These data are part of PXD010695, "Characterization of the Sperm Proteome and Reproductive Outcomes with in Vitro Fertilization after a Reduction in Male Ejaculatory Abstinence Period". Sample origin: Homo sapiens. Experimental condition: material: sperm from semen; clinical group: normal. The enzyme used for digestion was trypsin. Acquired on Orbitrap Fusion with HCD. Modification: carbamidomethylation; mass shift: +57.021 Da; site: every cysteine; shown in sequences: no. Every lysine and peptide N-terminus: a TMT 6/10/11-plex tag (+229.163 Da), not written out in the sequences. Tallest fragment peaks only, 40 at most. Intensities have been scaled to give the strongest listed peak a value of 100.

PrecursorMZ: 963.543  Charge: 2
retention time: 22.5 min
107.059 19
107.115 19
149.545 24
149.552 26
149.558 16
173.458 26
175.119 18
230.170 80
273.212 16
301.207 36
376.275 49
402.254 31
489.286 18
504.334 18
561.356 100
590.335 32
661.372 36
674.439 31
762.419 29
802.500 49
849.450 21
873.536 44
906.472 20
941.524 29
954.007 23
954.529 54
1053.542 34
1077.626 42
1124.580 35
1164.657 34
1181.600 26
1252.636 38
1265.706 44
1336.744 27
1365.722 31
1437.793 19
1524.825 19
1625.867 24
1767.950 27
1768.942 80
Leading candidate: ATSTATSGFAGAIGQK
Probability correct: 90%
Modified residues: only the fixed ones | Explained intensity: 77% | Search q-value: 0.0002 | Protein match: Peroxisomal multifunctional enzyme type 2 (HSD17B4, P51659) | Protein's organism: Homo sapiens
Fragment assignments:
230.170,cleaved tag
273.212,a1
301.207,b1
376.275,y1
402.254,b2
489.286,b3
504.334,y2
561.356,y3
590.335,b4
661.372,b5
674.439,y4
762.419,b6
802.500,y6
849.450,b7
873.536,y7
906.472,b8
954.529,prec-H2O++
1053.542,b9
1077.626,y9
1124.580,b10
1164.657,y10
1181.600,b11
1252.636,b12
1265.706,y11
1336.744,y12
1365.722,b13
1437.793,y13
1524.825,y14
1625.867,y15